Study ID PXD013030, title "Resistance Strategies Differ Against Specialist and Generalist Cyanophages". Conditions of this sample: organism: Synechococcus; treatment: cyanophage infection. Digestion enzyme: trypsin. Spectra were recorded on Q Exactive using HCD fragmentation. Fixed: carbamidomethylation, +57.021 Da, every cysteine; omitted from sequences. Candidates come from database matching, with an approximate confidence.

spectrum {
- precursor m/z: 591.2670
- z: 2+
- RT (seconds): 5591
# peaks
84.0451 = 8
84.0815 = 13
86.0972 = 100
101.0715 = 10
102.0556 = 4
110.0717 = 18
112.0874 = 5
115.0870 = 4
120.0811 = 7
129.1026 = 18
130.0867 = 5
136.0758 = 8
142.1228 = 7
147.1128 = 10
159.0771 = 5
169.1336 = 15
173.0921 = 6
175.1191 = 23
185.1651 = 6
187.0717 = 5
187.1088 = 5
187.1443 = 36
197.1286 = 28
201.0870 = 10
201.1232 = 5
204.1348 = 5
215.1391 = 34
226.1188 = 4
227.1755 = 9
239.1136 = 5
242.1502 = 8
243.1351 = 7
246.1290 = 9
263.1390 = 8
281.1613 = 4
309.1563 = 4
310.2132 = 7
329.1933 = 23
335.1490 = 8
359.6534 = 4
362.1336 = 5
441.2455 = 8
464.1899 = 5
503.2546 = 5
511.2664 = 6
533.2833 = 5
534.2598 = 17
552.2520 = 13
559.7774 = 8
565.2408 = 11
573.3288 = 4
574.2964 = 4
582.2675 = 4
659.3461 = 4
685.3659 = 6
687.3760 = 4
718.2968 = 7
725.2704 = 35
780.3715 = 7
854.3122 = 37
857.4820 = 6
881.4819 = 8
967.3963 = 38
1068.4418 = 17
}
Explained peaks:
  84.0451 imm. E-18
  86.0972 imm. L/I
  102.0556 imm. E
  112.0874 imm. R-17
  175.1191 y1
  187.1443 a2
  197.1286 b2-18
  215.1391 b2
  243.1351 internal LE
  310.2132 b3-18
  335.1490 y2
  464.1899 y3
  565.2408 y4
  582.2675 precursor-18(2+)
  725.2704 y5
  854.3122 y6
  967.3963 y7
  1068.4418 y8
Peptide matches:
#1 ITLECTECR: 99%
Mods: only the fixed ones
Chemical formula: C46H80N14O18S2
Theoretical neutral mass: 1180.5216 Da
Share of listed intensity explained: 53%
Cleavages seen: 8 of 8
Neutral mass: 1180.519 Da
Residues whose order the peaks leave open: none